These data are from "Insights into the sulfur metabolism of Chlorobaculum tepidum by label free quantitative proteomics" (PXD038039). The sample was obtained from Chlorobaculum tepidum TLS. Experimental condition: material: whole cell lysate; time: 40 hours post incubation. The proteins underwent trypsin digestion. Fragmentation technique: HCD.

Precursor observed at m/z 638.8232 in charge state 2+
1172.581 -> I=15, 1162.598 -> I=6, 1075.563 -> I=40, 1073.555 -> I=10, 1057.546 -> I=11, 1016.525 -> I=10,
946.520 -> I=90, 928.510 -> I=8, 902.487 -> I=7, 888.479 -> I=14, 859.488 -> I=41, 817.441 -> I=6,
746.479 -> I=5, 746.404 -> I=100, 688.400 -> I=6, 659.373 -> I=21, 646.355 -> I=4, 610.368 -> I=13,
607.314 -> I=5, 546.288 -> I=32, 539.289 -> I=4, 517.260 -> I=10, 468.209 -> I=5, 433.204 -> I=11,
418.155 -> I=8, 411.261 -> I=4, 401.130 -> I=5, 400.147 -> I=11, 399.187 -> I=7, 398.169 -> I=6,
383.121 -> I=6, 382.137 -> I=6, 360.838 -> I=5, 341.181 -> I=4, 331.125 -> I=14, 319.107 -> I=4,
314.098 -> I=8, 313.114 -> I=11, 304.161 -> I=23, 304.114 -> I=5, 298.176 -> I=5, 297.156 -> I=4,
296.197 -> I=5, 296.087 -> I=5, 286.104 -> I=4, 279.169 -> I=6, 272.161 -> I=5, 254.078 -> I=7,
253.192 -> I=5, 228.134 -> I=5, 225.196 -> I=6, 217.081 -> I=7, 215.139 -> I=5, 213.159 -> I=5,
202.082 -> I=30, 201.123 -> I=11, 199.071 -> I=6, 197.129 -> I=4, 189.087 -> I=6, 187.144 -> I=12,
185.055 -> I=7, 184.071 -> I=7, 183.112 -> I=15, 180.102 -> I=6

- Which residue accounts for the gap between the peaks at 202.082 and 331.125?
  The difference is 129.043, which corresponds to glutamate (E), residue mass 129.043.

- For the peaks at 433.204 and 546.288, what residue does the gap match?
  Subtraction gives 113.084, which matches the residue mass of leucine or isoleucine (L/I) (113.084).

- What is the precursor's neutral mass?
  The calculation (m/z − 1.00728) × 2 returns 1275.632 Da.

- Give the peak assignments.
  183.11 internal SL-H2O | 184.07 b2-H2O | 185.06 b2-NH3 | 189.09 internal SE-CO | 199.07 internal SE-H2O | 201.12 internal SL | 202.08 b2 | 217.08 internal SE | 286.10 internal SES-H2O | 304.11 internal SES | 304.16 y2 | 313.11 b3-H2O | 314.10 b3-NH3 | 331.13 b3 | 400.15 b4-H2O | 401.13 b4-NH3 | 418.16 b4 | 433.20 y3 | 546.29 y4 | 659.37 y5 | 746.40 y6 | 859.49 y7 | 928.51 y8-H2O | 946.52 y8 | 1057.55 y9-H2O | 1075.56 y9 | 1162.60 y10

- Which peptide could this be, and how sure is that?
  NSESLSIIEER
Estimated probability: 0.99
Other possibilities: none found

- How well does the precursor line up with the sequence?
  Calculation gives m/z 638.8226, hence an error of +0.9 ppm.